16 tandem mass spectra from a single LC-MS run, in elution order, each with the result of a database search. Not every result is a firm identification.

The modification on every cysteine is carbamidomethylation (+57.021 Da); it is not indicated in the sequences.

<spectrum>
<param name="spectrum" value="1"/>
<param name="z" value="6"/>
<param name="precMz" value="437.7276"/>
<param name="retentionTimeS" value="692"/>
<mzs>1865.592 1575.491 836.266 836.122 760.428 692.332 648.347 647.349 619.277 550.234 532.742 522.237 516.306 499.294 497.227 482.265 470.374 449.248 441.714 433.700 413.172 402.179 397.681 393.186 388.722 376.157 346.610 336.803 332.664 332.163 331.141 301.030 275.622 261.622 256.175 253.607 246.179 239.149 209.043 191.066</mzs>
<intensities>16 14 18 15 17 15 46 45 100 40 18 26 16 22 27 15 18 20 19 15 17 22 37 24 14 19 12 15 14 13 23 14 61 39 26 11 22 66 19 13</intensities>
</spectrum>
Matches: unidentified

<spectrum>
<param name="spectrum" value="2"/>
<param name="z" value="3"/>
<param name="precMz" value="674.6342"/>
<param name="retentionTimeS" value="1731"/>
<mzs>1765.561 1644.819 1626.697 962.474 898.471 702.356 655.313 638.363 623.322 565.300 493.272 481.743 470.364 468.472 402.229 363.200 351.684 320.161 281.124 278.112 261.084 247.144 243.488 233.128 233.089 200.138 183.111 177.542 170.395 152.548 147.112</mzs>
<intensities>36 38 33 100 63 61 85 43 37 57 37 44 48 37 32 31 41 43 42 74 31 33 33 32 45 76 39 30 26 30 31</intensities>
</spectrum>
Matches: unidentified

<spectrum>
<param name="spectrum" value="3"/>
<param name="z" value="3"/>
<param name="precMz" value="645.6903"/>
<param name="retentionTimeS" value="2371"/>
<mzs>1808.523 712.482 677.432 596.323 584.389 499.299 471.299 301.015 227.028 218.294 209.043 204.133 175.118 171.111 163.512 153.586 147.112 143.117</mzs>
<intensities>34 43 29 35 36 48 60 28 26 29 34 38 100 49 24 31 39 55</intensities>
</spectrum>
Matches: unidentified

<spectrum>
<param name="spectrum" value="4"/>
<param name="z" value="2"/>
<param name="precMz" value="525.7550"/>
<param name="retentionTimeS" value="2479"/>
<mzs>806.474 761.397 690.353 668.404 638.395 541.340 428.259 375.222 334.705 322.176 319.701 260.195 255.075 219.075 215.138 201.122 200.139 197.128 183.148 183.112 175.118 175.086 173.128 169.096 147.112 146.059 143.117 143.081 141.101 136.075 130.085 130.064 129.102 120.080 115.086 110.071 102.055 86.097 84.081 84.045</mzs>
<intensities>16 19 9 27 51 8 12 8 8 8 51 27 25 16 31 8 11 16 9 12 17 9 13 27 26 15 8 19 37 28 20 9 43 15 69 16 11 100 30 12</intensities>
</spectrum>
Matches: unknown

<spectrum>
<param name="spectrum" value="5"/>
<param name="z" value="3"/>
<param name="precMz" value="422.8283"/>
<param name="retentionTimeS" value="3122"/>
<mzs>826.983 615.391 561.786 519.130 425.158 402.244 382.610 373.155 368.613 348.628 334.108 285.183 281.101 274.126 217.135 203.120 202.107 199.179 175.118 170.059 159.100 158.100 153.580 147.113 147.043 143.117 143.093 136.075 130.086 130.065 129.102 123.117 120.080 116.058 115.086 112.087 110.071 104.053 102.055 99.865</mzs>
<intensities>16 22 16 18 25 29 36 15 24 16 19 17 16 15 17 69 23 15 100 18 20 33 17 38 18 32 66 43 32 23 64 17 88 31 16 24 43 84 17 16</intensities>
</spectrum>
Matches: no reliable match

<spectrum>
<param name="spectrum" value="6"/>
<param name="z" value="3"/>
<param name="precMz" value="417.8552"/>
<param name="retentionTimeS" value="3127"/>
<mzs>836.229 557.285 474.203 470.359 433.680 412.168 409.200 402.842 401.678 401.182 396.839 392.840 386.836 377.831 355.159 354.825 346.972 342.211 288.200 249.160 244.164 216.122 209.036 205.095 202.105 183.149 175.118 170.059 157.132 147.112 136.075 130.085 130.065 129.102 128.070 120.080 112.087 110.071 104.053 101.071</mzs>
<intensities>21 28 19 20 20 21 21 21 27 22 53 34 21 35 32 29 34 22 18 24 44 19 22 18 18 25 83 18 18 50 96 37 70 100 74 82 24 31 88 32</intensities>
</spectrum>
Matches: unassigned

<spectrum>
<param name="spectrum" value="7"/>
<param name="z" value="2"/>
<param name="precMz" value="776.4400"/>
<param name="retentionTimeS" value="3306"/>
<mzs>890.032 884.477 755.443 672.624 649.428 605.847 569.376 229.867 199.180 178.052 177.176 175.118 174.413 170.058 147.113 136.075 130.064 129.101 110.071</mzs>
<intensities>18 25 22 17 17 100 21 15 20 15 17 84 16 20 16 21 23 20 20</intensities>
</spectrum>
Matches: unassigned

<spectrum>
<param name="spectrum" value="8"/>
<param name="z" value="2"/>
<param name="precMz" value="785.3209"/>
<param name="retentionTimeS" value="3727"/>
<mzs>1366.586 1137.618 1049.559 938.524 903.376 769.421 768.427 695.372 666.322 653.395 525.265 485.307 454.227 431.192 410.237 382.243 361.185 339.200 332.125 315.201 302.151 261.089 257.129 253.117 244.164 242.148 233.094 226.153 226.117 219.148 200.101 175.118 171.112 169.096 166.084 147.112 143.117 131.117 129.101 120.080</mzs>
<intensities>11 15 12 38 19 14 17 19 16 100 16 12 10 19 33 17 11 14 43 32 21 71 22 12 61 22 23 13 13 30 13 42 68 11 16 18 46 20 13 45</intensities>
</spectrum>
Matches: unassigned
Seems to contain ions of: AVMEAQGLDPAGLAPK, 2+, precursor 784.41. Ions: y1 147.11, b2 171.11, y2 244.16, b3 302.15, y3 315.20, y5 485.31, y7 653.40, y8 768.43

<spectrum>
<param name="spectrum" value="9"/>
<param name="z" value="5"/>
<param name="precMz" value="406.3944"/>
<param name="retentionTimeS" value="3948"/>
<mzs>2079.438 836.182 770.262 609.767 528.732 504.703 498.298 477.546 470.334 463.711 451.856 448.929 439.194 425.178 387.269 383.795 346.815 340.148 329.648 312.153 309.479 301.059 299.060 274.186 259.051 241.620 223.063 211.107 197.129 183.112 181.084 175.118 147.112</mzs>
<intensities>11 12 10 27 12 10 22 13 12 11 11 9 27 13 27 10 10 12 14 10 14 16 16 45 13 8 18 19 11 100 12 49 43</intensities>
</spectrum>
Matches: none found

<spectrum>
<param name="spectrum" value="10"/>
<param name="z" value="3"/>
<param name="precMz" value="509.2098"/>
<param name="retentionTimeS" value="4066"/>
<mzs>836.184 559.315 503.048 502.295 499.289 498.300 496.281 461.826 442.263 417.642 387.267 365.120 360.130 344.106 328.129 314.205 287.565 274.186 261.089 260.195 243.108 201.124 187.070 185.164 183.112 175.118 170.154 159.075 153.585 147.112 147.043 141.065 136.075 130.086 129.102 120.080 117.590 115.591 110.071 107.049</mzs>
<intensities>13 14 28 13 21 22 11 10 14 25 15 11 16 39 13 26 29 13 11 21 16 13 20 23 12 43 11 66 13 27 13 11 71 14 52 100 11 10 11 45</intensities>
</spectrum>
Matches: not identified

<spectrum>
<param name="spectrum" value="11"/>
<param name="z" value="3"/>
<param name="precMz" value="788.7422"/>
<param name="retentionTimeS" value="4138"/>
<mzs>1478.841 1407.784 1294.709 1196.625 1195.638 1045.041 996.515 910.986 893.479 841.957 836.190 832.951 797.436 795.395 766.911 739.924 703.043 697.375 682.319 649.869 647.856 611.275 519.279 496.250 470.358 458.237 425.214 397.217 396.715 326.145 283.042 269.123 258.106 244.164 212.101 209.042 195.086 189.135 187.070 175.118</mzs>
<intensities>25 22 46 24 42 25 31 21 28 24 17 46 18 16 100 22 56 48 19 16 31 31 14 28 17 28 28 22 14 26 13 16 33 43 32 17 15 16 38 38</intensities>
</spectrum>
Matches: no reliable match

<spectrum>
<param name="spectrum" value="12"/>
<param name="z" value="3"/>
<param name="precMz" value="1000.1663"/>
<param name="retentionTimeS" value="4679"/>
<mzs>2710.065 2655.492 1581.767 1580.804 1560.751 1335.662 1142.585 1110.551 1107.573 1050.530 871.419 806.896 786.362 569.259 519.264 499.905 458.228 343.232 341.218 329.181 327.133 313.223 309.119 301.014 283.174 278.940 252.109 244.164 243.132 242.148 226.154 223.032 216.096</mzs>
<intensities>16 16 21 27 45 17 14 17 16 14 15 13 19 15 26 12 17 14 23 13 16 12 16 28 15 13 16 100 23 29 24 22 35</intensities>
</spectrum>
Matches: not identified
Seems to contain ions of: AGSLEEQAIGPIHNPIEMAETHETVVPK, 3+, precursor 999.83. Ions: b3 216.10, y2 244.16, b4 329.18, y3 343.23, b8 786.36, y14 1580.80

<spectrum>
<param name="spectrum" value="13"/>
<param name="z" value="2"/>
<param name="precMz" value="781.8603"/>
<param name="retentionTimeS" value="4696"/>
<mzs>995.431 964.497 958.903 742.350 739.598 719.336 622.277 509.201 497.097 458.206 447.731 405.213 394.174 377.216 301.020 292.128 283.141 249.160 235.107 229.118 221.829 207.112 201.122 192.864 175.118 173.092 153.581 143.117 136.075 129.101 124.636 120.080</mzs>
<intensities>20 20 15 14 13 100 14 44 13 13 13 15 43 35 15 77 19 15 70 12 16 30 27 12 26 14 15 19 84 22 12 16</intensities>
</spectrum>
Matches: no peptide assigned

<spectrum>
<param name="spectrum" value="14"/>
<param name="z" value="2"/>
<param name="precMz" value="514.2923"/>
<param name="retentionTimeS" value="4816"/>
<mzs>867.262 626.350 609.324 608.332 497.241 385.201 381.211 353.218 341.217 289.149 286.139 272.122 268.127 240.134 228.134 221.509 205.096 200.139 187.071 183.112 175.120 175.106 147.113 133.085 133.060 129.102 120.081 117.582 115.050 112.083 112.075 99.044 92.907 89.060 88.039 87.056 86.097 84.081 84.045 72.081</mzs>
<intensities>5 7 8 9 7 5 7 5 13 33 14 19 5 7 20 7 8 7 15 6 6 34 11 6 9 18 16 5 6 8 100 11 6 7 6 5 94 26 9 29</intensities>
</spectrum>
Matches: no confident match

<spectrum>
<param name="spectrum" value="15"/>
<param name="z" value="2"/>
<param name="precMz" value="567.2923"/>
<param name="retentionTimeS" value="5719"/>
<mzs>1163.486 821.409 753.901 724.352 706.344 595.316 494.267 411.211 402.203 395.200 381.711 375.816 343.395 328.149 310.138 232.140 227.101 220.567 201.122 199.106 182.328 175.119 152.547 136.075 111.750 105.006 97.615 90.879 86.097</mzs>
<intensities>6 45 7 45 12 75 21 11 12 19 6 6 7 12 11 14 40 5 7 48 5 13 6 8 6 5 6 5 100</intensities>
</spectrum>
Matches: no reliable match

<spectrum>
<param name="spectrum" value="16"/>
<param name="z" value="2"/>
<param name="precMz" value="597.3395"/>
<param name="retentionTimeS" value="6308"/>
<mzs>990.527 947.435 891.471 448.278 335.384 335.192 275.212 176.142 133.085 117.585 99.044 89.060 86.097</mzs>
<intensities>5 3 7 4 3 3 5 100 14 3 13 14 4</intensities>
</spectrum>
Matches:
1. VLVLDTDYKK, probability 0.30
2. another sequence or form, probability 0.70
Ions assigned:
275.21	y2
86.10	imm. L/I

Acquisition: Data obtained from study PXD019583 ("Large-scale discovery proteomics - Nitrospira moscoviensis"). The sample derives from Nitrospira moscoviensis. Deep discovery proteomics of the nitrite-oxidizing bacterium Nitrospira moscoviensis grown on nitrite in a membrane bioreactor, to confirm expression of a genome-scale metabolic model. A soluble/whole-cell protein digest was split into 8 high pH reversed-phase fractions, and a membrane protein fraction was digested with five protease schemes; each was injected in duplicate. Experimental condition: run type: fraction series; strain: M-1; genome: NZ_CP011801.1; material: cells; medium: NOB mineral salts medium with nitrite; setting: membrane bioreactor, steady state; extract: soluble protein fraction, high pH reversed-phase fractionated; fraction: high pH fraction 4. The peptides come from proteins digested with trypsin. The data come from Q Exactive.